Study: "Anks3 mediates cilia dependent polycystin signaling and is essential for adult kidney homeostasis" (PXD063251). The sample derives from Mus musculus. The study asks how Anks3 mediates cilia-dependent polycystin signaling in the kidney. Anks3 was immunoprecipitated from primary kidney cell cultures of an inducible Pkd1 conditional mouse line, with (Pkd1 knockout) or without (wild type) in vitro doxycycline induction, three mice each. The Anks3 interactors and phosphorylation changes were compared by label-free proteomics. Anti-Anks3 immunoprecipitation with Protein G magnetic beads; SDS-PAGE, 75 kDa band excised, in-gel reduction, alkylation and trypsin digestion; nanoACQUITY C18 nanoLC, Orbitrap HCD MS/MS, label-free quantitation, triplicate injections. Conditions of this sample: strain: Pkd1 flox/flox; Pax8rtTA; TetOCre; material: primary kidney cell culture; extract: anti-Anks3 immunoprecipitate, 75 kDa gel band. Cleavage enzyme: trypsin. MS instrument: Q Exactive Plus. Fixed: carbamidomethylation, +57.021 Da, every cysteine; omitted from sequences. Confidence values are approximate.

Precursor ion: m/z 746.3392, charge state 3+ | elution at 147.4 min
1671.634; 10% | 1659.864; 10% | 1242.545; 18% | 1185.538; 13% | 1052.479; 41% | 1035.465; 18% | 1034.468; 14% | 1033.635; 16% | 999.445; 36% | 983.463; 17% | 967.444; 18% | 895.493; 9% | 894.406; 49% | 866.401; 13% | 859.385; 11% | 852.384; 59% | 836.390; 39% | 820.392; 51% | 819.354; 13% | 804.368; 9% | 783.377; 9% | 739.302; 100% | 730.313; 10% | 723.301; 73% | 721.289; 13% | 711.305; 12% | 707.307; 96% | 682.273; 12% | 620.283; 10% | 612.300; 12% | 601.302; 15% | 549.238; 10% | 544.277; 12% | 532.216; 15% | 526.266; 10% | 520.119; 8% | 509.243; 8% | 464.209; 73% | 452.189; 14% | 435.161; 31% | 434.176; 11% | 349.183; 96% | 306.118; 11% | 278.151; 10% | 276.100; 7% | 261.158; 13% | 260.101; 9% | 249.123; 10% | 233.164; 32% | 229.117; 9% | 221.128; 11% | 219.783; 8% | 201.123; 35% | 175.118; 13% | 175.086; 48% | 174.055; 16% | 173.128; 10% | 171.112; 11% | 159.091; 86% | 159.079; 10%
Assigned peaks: {"y6": 739.302, "y3": 349.183, "W immonium": 159.091, "y4": 464.209, "y7": 852.384, "b8": 894.406, "b10": 1052.479, "y14-NH3²⁺": 836.390, "y8": 999.445, "int(FL-CO)": 233.164, "b4-NH3": 435.161, "b10-NH3": 1035.465, "y10": 1242.545, "b5-NH3": 532.216, "b10-H2O": 1034.468, "b4": 452.189, "int(FL)": 261.158, "y6-H2O": 721.289, "y1": 175.118, "y9": 1185.538, "int(PPTFT)": 544.277, "y5": 682.273, "int(LG)": 171.112, "b4-H2O": 434.176, "int(TF-CO)": 221.128, "b3-NH3": 306.118, "b5": 549.238, "b7-NH3": 730.313, "int(TF)": 249.123}
Candidates:
1) QGHEPPTFTGWFLGW[+31.9898]DSSR	90%
PTMs: dioxidation on W15 | Formula: C102H137N27O31 | Backbone bonds with an ion: 12 of 18 | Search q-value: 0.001 | Observed mass: 2235.996 Da